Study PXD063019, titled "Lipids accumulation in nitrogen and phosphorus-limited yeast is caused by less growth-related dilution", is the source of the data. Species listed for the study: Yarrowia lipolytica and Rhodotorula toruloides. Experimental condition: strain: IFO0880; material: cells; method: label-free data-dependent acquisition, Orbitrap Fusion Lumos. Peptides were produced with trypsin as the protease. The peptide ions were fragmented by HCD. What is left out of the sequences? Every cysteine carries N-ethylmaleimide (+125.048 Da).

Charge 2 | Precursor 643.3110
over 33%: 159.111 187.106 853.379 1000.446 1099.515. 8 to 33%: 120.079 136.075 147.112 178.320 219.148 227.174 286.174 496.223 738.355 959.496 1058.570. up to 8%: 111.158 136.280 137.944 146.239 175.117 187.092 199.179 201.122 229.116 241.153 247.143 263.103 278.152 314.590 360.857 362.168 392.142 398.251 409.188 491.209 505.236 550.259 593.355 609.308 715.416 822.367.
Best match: SVVFDEISMMK - 99%
Molecular formula: C56H92N12O18S2
Calculated monoisotopic mass: 1284.6094 Da
Precursor error: -1.5 ppm
Intensity explained: 80%
Cleavages seen: 9 of 10
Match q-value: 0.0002
Neutral mass: 1284.607 Da
Peak identities:
1000.446: y_8
1099.515: y_9
159.111: a_2
853.379: y_7
187.106: b_2
286.174: b_3
120.079: Imm-F
738.355: y_6
219.148: internal-VF-CO
496.223: y_4
147.112: y_1
609.308: y_5
247.143: internal-VF
550.259: y_9²⁺
278.152: y_2
362.168: internal-VFD
392.142: internal-FDE
491.209: internal-VFDE
201.122: internal-IS
409.188: y_3
263.103: internal-FD